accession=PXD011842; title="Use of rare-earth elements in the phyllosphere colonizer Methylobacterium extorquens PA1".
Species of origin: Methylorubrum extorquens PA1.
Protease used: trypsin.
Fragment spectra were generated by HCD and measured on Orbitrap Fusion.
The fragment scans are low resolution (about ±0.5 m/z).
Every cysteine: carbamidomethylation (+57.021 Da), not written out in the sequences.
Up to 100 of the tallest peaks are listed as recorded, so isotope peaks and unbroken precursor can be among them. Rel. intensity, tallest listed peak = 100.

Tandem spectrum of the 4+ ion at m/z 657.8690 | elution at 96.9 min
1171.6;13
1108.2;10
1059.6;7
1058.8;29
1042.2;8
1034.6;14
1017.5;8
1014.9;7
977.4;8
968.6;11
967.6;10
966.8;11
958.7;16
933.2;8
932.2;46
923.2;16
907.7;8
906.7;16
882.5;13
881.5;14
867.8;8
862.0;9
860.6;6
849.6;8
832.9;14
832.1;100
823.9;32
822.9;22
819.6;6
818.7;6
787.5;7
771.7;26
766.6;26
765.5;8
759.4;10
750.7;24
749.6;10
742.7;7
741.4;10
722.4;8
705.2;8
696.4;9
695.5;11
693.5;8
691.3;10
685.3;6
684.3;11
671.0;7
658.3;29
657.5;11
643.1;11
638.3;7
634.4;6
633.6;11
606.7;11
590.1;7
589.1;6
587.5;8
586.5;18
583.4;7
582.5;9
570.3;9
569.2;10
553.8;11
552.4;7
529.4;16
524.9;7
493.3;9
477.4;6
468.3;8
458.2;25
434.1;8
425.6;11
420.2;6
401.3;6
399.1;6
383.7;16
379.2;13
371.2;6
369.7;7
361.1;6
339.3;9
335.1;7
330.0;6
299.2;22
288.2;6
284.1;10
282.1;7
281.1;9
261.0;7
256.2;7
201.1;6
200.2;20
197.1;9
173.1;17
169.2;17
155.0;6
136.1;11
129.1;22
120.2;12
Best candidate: AKVPVSLATVYNTLHQFTEAGLLR (0.99)
PTMs: none
Error: +1.3 ppm
Matched intensity: 43%
Precursor neutral mass: 2627.447 Da
Stretches of unproven order: A1-K2, P4-S6, T18-E19, L23-R24
Peak annotations: 120.2 (Imm-F) | 136.1 (Imm-Y) | 200.2 (b2) | 281.1 (b3-H2O) | 288.2 (y2) | 299.2 (b3) | 379.2 (b4-NH3) | 383.7 (b8++) | 401.3 (y3) | 458.2 (y4) | 477.4 (b5-H2O) | 529.4 (y5) | 582.5 (b6) | 586.5 (y10++) | 643.1 (y11++) | 693.5 (y12++) | 695.5 (b7) | 741.4 (y7-H2O or y13-H2O++) | 750.7 (y13++) | 759.4 (y7) | 766.6 (b8) | 832.1 (y14++) | 849.6 (b9-H2O) | 862.0 (b16++) | 881.5 (y15++) | 906.7 (y8) | 907.7 (y8 isotope) | 932.2 (y16++) | 967.6 (y17++) | 1017.5 (y9-NH3) | 1034.6 (y9) | 1171.6 (y10)